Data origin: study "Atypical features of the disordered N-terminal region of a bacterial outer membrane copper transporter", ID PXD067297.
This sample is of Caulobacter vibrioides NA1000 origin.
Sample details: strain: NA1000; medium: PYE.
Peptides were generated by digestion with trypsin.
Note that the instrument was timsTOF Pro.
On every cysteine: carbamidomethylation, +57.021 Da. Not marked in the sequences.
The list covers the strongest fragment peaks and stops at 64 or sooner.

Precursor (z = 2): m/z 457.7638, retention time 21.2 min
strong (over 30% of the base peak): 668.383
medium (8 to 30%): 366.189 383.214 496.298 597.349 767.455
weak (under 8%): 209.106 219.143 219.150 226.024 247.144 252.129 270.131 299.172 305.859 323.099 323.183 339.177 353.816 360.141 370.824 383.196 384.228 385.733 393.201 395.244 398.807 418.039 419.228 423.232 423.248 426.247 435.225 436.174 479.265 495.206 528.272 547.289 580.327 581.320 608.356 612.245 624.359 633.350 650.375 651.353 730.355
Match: FVATIHAR (near certain)
Modifications: none; Formula: C42H67N13O10; Monoisotopic mass: 913.5134 Da; Error: -0.4 ppm; Bond coverage: 5 of 7; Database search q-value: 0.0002; Organism: Caulobacter vibrioides; Measured neutral mass: 913.513 Da; Termini: one end was not made by the enzyme; Order not shown by the fragments: H6-R8
Ions assigned: {"219.150": "a2", "247.144": "b2", "366.189": "y3-NH3", "383.214": "y3", "384.228": "y7++", "419.228": "b4", "423.232": "int ATIH", "496.298": "y4", "597.349": "y5", "650.375": "y6-H2O", "668.383": "y6", "767.455": "y7"}